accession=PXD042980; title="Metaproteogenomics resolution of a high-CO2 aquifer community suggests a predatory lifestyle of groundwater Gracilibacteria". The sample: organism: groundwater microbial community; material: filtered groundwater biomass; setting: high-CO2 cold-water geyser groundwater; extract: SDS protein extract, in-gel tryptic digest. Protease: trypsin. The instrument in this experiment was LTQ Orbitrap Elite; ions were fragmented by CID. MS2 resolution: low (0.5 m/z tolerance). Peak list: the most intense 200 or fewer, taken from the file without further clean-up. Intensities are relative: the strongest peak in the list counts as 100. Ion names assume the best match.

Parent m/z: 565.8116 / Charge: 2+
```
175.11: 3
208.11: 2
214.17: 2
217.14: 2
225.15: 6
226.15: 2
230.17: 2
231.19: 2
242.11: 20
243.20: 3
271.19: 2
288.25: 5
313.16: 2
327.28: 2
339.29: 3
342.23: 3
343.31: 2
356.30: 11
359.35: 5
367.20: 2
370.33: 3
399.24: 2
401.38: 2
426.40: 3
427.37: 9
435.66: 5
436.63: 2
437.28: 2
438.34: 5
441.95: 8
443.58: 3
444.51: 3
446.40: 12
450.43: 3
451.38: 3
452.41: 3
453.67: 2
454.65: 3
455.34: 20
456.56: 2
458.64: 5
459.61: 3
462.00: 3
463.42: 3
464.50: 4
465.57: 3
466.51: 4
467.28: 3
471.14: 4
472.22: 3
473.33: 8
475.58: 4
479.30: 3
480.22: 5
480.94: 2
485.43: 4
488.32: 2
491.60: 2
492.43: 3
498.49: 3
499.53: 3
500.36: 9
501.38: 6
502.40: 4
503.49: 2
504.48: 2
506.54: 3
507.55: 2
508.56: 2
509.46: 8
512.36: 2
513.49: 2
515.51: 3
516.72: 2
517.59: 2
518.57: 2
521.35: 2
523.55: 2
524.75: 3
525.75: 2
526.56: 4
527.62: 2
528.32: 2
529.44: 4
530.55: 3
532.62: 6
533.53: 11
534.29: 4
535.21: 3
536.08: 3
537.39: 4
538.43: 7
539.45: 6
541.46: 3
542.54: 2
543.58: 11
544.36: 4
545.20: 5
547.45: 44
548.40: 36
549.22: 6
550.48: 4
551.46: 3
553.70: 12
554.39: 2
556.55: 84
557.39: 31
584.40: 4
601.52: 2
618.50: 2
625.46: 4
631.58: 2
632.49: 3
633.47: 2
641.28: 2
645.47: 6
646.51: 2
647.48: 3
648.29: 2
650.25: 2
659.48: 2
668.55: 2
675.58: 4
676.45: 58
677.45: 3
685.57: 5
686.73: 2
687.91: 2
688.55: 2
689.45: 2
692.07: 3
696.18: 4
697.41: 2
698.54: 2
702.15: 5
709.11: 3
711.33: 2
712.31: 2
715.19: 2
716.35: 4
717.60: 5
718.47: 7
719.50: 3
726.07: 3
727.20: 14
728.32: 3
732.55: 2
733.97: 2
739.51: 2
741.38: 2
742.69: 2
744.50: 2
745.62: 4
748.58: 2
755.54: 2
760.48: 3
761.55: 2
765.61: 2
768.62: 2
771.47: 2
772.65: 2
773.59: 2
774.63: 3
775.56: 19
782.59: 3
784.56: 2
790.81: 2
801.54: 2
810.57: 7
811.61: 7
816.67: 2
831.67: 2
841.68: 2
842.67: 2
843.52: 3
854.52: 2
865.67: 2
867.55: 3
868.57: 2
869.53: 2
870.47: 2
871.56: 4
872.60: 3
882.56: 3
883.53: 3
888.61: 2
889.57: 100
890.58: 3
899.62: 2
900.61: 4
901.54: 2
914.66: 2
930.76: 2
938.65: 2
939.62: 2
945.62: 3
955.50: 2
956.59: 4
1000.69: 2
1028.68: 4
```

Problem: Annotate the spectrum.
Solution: 175.11 [y1 +R]; 288.25 [y2 +I]; 359.35 [y3 +A]; 446.40 [y4 +S]; 547.45 [y5 +T]; 676.45 [y6 +E]; 775.56 [y7 +V]; 889.57 [y8 +N]; 242.11 [b2 +LQ]; 356.30 [b3 +N]; 455.34 [b4 +V]; 584.40 [b5 +E]; 843.52 [b8 +TSA]; 956.59 [b9 +I]; 529.44 [y5-H2O]; 871.56 [y8-H2O]; 500.36 [y9-H2O 2+]; 339.29 [b3-NH3]; 438.34 [b4-NH3]; 939.62 [b9-NH3]; 427.37 [a4]; 556.55 [prec-H2O 2+]; 677.45 [y6 13C]; 890.58 [y8 13C]

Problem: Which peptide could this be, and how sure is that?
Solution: LQNVETSAIR (99%)